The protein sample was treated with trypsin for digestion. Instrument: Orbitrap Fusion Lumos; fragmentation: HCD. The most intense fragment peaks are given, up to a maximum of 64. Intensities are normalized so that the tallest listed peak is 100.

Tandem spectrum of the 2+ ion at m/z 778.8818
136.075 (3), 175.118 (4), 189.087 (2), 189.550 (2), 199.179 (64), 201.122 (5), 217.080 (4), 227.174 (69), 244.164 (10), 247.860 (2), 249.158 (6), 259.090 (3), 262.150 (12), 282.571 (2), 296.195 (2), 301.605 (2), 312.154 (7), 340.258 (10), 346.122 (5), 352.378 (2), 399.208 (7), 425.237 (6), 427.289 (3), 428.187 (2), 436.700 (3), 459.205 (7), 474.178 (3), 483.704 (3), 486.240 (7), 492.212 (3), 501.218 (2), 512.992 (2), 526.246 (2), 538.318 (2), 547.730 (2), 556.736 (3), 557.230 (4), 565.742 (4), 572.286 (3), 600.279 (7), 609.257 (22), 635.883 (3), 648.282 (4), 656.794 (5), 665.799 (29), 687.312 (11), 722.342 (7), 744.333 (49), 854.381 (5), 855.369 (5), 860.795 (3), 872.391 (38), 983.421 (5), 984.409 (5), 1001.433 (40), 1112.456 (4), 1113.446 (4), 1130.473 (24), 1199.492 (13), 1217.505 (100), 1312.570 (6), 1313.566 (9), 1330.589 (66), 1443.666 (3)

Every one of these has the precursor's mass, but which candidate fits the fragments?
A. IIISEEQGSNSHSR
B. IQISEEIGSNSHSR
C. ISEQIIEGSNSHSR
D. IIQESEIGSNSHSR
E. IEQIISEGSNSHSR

Answer: A

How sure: confident, 99%
Explained peaks: y1 +R 175.118 | y2 +S 262.150 | y3 +H 399.208 | y4 +S 486.240 | y5 +N 600.279 | y6 +S 687.312 | y7 +G 744.333 | y8 +Q 872.391 | y8(2+) 436.700 | y9 +E 1001.433 | y9(2+) 501.218 | y10 +E 1130.473 | y10(2+) 565.742 | y11 +S 1217.505 | y11(2+) 609.257 | y12 +I 1330.589 | y12(2+) 665.799 | y13 +I 1443.666 | y13(2+) 722.342 | b2 +II 227.174 | b3 +I 340.258 | b4 +S 427.289 | y8-H2O 854.381 | y8-NH3 855.369 | y8-NH3(2+) 428.187 | y9-H2O 983.421 | y9-NH3 984.409 | y9-H2O(2+) 492.212 | y10-H2O 1112.456 | y10-NH3 1113.446 | y10-H2O(2+) 556.736 | y10-NH3(2+) 557.230 | y11-H2O 1199.492 | y12-H2O 1312.570 | y12-NH3 1313.566 | y12-H2O(2+) 656.794 | b5-H2O 538.318 | a2 199.179 | int(SE-CO) 189.087 | int(IS) 201.122 | int(SE) 217.080 | int(EE) 259.090 | int(SEE) 346.122 | int(ISEE) 459.205 | int(SEEQ) 474.178